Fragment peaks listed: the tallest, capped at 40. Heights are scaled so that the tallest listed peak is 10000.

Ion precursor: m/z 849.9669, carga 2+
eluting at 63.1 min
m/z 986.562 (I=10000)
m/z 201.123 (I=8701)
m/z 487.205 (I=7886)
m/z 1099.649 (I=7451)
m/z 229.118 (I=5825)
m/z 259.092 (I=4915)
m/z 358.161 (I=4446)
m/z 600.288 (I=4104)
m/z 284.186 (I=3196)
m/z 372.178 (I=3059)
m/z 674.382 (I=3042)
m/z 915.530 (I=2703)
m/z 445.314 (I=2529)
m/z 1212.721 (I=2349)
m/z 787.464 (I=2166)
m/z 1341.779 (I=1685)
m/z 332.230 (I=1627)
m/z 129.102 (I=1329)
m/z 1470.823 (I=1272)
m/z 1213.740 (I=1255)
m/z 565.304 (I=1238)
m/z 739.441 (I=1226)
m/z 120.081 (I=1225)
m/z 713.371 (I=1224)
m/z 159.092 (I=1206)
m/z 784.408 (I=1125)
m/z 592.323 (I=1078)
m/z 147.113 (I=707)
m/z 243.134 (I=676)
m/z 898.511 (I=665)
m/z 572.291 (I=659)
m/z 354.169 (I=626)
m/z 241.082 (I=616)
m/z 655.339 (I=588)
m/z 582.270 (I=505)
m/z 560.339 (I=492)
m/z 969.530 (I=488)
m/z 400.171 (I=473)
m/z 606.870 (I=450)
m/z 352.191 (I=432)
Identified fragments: y_1 at 147.11, y_3 at 332.23, y_4 at 445.31, y_5 at 560.34, y_6 at 674.38, y_7 at 787.46, y_8 at 915.53, y_9 at 986.56, y_10 at 1099.65, y_11 at 1212.72, y_11 2+ at 606.87, y_12 at 1341.78, y_13 at 1470.82, b_2 at 229.12, b_3 at 358.16, b_4 at 487.21, b_5 at 600.29, b_6 at 713.37, b_7 at 784.41, y_1-H2O at 129.10, y_9-NH3 at 969.53, a_2 at 201.12, a_5 at 572.29, EE-H2O internal at 241.08, IE internal at 243.13, EE internal at 259.09, IEE-H2O internal at 354.17, IEE internal at 372.18
Peptide: DIEELLAQINDIGKK, secure
Modifications: none
Theoretical neutral mass: 1697.9200 Da
Intensity explained: 86%
Cleavages seen: 12 of 14
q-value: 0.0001
Source protein: PilO (pilO, Q306N4)
Location: 93-107
Protein's organism: Myxococcus xanthus
Precursor neutral mass: 1697.919 Da
Order not fixed by the main ion series: D1-I2, G13-K14

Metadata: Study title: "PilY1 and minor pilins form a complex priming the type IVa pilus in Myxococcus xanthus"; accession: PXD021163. Sample from Myxococcus xanthus DK 1622. Sample details: strain: DK1622 derivative. enzyme=trypsin. Instrument | Q Exactive.